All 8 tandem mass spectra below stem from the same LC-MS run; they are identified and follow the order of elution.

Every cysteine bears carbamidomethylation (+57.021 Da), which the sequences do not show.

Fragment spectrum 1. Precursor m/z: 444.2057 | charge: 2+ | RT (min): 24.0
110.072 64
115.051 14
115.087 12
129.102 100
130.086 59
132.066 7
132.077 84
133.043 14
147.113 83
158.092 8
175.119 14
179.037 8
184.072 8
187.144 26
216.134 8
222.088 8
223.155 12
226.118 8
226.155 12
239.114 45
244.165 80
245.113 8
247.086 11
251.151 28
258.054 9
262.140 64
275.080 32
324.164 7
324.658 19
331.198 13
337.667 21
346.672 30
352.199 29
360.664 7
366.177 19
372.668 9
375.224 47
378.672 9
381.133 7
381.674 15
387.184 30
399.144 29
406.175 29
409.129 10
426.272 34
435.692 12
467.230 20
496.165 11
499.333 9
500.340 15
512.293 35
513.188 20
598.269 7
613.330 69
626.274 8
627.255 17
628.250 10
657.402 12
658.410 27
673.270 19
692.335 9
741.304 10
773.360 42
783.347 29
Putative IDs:
#1 NCTHIDK (confidence 99%)
PTMs: only the fixed ones; Theoretical neutral mass: 886.3967 Da
Marked peaks:
110.072  imm H
129.102  y1-H2O
130.086  y1-NH3
133.043  imm C(cam)
147.113  y1
245.113  y2-NH3
247.086  a2
258.054  b2-NH3
262.140  y2
275.080  b2
352.199  int. THI
366.177  int. HID
375.224  y3
378.672  y6-NH3^2+
381.133  int. CTH-H2O
387.184  y6^2+
399.144  int. CTH
435.692  parent-NH3^2+
496.165  b4-NH3
513.188  b4
613.330  y5
626.274  b5
741.304  b6
773.360  y6

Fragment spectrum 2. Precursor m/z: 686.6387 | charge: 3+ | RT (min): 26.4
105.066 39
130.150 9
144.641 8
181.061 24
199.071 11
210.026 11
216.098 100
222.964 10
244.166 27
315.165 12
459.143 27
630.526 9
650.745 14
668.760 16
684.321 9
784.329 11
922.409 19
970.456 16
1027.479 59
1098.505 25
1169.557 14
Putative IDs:
#1 SQVENDESAAGGGSETHSAPK (confidence 90%)
PTMs: none; Theoretical neutral mass: 2056.8934 Da
Marked peaks:
199.071  b2-NH3
216.098  b2
244.166  y2
315.165  b3
684.321  y15-H2O^2+
970.456  y10
1027.479  y11
1098.505  y12
1169.557  y13

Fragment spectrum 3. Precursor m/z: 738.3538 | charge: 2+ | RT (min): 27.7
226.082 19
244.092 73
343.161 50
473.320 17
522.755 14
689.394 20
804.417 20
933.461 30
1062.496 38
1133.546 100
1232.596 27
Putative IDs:
#1 NEVAEEDSEAVKR (confidence 99%)
PTMs: none; Theoretical neutral mass: 1474.6900 Da
Marked peaks:
226.082  b2-H2O
244.092  b2
343.161  b3
473.320  y4
522.755  y9-H2O^2+
689.394  y6
804.417  y7
933.461  y8
1062.496  y9
1133.546  y10
1232.596  y11

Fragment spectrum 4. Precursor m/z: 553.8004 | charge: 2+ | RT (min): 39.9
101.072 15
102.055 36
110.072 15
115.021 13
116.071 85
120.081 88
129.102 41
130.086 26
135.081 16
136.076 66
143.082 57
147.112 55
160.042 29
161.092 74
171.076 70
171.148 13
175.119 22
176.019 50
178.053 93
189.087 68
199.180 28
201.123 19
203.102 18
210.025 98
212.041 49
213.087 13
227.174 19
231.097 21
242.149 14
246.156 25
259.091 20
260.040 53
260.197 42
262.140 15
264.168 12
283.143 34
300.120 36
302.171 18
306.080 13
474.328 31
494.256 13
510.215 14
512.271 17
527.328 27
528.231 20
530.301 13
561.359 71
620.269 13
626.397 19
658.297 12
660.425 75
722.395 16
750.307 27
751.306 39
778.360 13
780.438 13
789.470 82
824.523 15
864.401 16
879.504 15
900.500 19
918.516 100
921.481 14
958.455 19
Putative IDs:
#1 STEEVSTILK (confidence 99%)
PTMs: none; Theoretical neutral mass: 1105.5867 Da
Marked peaks:
102.055  imm E
129.102  y1-H2O
130.086  y1-NH3
147.112  y1
161.092  a2
171.076  b2-H2O
189.087  b2
260.197  y2
300.120  b3-H2O
302.171  int. STI
474.328  y4
528.231  b5-H2O
561.359  y5
660.425  y6
789.470  y7
900.500  y8-H2O
918.516  y8

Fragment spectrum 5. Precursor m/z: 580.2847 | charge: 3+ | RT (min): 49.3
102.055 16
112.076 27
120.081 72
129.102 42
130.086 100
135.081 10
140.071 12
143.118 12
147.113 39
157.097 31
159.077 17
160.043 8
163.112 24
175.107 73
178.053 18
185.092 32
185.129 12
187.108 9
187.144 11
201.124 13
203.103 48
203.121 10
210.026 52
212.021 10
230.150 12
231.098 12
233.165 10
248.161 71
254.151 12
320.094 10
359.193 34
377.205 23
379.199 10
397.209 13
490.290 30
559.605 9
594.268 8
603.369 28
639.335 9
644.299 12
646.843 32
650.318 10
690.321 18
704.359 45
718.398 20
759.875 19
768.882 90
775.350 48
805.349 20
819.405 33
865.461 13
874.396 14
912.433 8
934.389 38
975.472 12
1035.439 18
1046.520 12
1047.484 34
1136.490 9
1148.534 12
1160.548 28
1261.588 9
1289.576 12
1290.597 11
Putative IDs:
#1 TTEDGRDVFDIIETK (confidence 90%)
PTMs: none; Theoretical neutral mass: 1737.8421 Da
Marked peaks:
102.055  imm E
120.081  imm F
129.102  y1-H2O
130.086  y1-NH3
147.113  y1
175.107  a2
185.092  b2-H2O
203.103  b2
230.150  y2-H2O
231.098  int. TE
248.161  y2
359.193  y3-H2O
377.205  y3
490.290  y4
603.369  y5
646.843  y11^2+
704.359  y12^2+
718.398  y6
759.875  y13-H2O^2+
768.882  y13^2+
819.405  y14^2+
865.461  y7
874.396  b8
1136.490  b10

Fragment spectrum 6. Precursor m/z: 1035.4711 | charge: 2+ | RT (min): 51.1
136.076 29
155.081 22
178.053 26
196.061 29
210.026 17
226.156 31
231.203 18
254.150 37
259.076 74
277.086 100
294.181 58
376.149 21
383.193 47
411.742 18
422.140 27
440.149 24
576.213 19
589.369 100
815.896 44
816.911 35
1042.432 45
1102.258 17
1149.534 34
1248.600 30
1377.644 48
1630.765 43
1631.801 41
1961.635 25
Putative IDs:
#1 EM(+15.99)YPGVEVNTDDDPVVFK (confidence 90%)
PTMs: oxidation on M2; Theoretical neutral mass: 2068.9299 Da
Marked peaks:
136.076  imm Y
155.081  int. PG
254.150  int. PGV
259.076  b2-H2O
277.086  b2
294.181  y2
376.149  b3-CH4SO
383.193  int. PGVE
422.140  b3-H2O
440.149  b3
576.213  b5-H2O
589.369  y5
815.896  y15^2+
1149.534  y10
1248.600  y11
1377.644  y12
1630.765  y15

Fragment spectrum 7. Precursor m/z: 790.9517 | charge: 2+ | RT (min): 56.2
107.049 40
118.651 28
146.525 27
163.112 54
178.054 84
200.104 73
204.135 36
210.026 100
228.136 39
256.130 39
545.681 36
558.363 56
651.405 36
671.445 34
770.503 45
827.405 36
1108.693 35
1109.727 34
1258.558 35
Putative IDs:
#1 AQEGSPQIVIGALIGK (confidence 90%)
PTMs: none; Theoretical neutral mass: 1579.8934 Da
Marked peaks:
200.104  b2
204.135  y2
558.363  y6
671.445  y7
770.503  y8
1108.693  y11

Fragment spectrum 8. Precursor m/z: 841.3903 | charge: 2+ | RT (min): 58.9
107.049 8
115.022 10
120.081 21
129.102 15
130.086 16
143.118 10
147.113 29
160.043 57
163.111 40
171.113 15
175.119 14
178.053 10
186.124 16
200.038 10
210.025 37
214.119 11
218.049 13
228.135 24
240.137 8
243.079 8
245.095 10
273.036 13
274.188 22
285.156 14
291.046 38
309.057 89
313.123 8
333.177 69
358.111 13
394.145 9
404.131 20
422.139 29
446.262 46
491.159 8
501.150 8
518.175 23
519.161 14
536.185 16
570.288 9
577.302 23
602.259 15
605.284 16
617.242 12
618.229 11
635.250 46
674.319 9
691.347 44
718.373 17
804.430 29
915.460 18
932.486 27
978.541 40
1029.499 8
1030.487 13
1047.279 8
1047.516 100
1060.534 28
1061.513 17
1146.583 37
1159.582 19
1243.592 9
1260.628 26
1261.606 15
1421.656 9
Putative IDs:
#1 EMDFVDNLITDDVR (confidence 90%)
PTMs: none; Theoretical neutral mass: 1680.7665 Da
Marked peaks:
120.081  imm F
175.119  y1
243.079  b2-H2O
274.188  y2
358.111  b3-H2O
605.284  y5
718.373  y6
1060.534  y9
1159.582  y10

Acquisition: Protein digestion was performed with trypsin. The instrument in this experiment was Q Exactive; ions were fragmented by HCD.